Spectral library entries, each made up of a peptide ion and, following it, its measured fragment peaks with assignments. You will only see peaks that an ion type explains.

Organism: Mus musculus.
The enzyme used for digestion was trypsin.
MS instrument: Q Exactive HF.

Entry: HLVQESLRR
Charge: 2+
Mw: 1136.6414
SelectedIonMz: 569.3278
mz: [101.071,102.055,110.071,112.087,157.109,158.092,175.119,223.155,251.150,332.208,350.218,444.258,500.801,531.332,560.329,560.818,771.416,788.435,869.499,870.479,887.506,963.536,983.567,1000.594]
intensity: [72,98,999,120,88,121,869,814,947,220,131,129,153,114,193,497,138,124,54,307,342,179,109,72]
label: ["imm Q","imm E","imm H","imm R-NH3","y1-H2O","y1-NH3","y1","a2","b2","b3-H2O","b3","y7²⁺","y8²⁺","y4","precursor-H2O²⁺","precursor-NH3²⁺","y6-NH3","y6","y7-H2O","y7-NH3","y7","b8","y8-NH3","y8"]
Match probability: 99%

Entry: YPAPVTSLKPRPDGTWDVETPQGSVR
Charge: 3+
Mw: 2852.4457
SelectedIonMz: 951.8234
mz: [136.075,141.102,169.097,169.133,175.119,197.128,233.128,261.123,298.177,314.150,332.159,365.218,546.307,643.348,711.894,744.399,841.441,865.120,873.442,897.472,941.478,945.805,948.961,972.509,1013.016,1069.542,1113.075,1163.602,1213.142,1252.641,1261.649,1297.167,1431.675]
intensity: [436,153,223,202,161,162,502,894,93,87,472,421,114,189,148,171,928,260,134,339,112,76,519,321,248,132,292,581,165,82,999,594,288]
label: ["imm Y","int(PA-CO)","int(PA)","int(PV-CO)","y1","int(PV)","a2","b2","int(PVT)","b3-H2O","b3","int(PAPV)","y5","y6","b13²⁺","y7","y23³⁺","y24³⁺","y8","y25³⁺","b17²⁺","precursor-H2O³⁺","y17²⁺","y9","y18²⁺","y19²⁺","y20²⁺","y21²⁺","y22²⁺","y23-H2O²⁺","y23²⁺","y24²⁺","y13"]
Match probability: 99%

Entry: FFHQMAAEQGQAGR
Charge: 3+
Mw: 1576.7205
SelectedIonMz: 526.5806
mz: [101.071,102.055,110.071,120.081,158.092,175.119,232.140,303.177,431.232,432.201,488.256,560.261,599.290,616.316,762.338,833.372]
intensity: [402,510,532,555,221,807,261,354,146,155,999,172,315,360,227,152]
label: ["imm Q","imm E","imm H","imm F","y1-NH3","y1","y2","y3","y4","b3","y5","b4","y6-NH3","y6","b6","b7"]
Match probability: 99%

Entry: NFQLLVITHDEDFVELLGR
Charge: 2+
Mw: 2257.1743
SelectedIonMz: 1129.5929
mz: [101.071,110.071,120.081,175.119,234.123,262.118,276.132,326.243,355.236,373.150,389.218,390.176,458.307,486.231,503.259,530.270,587.351,599.316,616.343,665.323,698.385,715.414,833.475,1077.559,1192.583,1329.622,1430.691,1543.774,1642.841,1755.908]
intensity: [425,103,236,180,175,213,188,95,107,125,117,999,147,198,983,108,134,314,349,105,240,200,281,206,322,424,847,731,464,250]
label: ["imm Q","imm H","imm F","y1","a2","b2","int(FQ)","int(LLV)","int(QLL)","b3-NH3","int(FQL)","b3","y4","b4-NH3","b4","y9-H2O²⁺","y5","b5-NH3","b5","y11²⁺","b6-NH3","b6","y7","y9","y10","y11","y12","y13","y14","y15"]
Match probability: 99%

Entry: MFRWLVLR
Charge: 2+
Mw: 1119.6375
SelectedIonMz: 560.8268
mz: [104.053,112.087,120.081,158.092,159.092,175.119,251.121,271.176,288.203,387.272,421.773,435.217,500.356,552.319,686.435,734.379,805.456,825.506,833.454,946.535,972.573]
intensity: [275,93,999,136,84,944,181,133,71,70,65,102,108,73,289,115,68,153,263,104,165]
label: ["imm M","imm R-NH3","imm F","y1-NH3","imm W","y1","a2","y2-NH3","y2","y3","y6²⁺","b3","y4","precursor-NH3²⁺","y5","b5","a6","y6-NH3","b6","b7","y7-NH3"]
Match probability: 99%

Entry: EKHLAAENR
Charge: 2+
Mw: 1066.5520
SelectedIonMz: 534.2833
mz: [102.055,110.071,112.087,158.092,175.119,223.155,240.134,251.150,258.145,266.160,272.134,289.161,322.186,377.192,379.244,393.224,395.204,396.712,405.714,418.203,469.763,472.213,480.292,489.241,490.277,508.289,525.278,543.249,560.278,579.322,632.354,650.361,656.335,673.362,761.391,793.400,810.420]
intensity: [16,434,26,21,98,232,268,303,57,13,56,278,25,162,17,16,75,27,766,49,58,16,19,238,67,55,220,33,999,24,14,15,35,845,13,21,341]
label: ["a1","imm H","imm R-NH3","y1-NH3","y1","int(HL-CO)","b2-H2O","int(HL)","b2","int(KH)","y2-NH3","y2","int(HLA)","b3-H2O","int(KHL)","int(HLAA)","b3","y7-H2O²⁺","y7²⁺","y3","y8²⁺","y4-NH3","a4","y4","b4-H2O","b4","precursor-H2O²⁺","y5-NH3","y5","b5","b6-H2O","b6","y6-NH3","y6","b7-H2O","y7-NH3","y7"]
Match probability: 99%